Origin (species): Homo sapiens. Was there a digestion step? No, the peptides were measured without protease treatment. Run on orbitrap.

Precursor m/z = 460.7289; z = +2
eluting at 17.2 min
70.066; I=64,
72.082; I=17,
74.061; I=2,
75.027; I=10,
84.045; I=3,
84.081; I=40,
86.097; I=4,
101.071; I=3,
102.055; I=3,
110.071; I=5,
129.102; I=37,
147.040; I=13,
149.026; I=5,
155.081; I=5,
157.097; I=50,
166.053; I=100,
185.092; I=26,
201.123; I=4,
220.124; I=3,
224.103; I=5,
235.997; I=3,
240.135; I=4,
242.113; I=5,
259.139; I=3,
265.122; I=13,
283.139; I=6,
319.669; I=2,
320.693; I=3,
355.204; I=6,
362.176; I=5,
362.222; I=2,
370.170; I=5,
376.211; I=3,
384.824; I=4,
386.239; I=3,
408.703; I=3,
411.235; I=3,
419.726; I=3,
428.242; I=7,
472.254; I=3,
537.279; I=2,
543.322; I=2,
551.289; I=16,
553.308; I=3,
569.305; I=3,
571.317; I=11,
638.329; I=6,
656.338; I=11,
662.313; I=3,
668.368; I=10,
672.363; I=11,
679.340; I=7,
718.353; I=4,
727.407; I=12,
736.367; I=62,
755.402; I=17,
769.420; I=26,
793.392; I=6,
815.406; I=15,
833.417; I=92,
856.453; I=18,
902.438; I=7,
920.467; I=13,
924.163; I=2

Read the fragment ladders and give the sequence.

Precursor m/z 460.7289 at 2+ works out to 919.443 Da neutral mass.

y-ion ladder, read starting at the C-terminus, from H2O plus a proton (19.018):
y1 166.053: +147.035 = M(+15.99)
y2 265.122: +99.069 = V
y? 551.289: +286.167 = residues not identified by this step
y? 679.340: +128.051 = Q
y? 736.367: +57.027 = G
y? 833.417: +97.050 = P
From the last y ion to the whole peptide (MH+): 87.03 = S

b series (read from the N-terminus; start 1.007, a proton):
b2 185.092: +184.085 = tentatively P + S, order unknown
b3 242.113: +57.021 = G
b4 370.170: +128.057 = Q
b? 656.338: +286.168 = residues not identified by this step
b? 755.402: +99.064 = V
Last b ion to MH+ minus water: 147.04 = M(+15.99)

Combined: SPGQ[286.168 Da]VM(+15.99). These steps give only the mass of each gap.

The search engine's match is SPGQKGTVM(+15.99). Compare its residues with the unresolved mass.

286.168: KGT, 286.164 by calculation
Calculated mass 919.443 Da; observed 919.443 Da.

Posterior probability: 0.99
Peak annotations: 166.053 -> y_1+ | 265.122 -> y_2+ | 551.289 -> y_5+ | 679.340 -> y_6+ | 736.367 -> y_7+ | 833.417 -> y_8+ | 185.092 -> b_2+ | 242.113 -> b_3+ | 370.170 -> b_4+ | 656.338 -> b_7+ | 755.402 -> b_8+ | 102.055 -> y_1-CH4SO+ | 201.123 -> y_2-CH4SO+ | 662.313 -> y_6-NH3+ | 672.363 -> y_7-CH4SO+ | 718.353 -> y_7-H2O+ | 769.420 -> y_8-CH4SO+ | 815.406 -> y_8-H2O+ | 408.703 -> y_8-NH3++ | 224.103 -> b_3-H2O+ | 537.279 -> b_6-H2O+ | 638.329 -> b_7-H2O+ | 319.669 -> b_7-H2O++ | 157.097 -> a_2+ | 727.407 -> a_8+ | 155.081 -> internal PG | 283.139 -> internal PGQ | 386.239 -> internal KGTV | 411.235 -> internal PGQK | 569.305 -> internal PGQKGT | 70.066 -> imm(P) | 72.082 -> imm(V) | 74.061 -> imm(T) | 84.045 -> imm(Q-NH3) | 84.081 -> imm(K-NH3) | 101.071 -> imm(Q)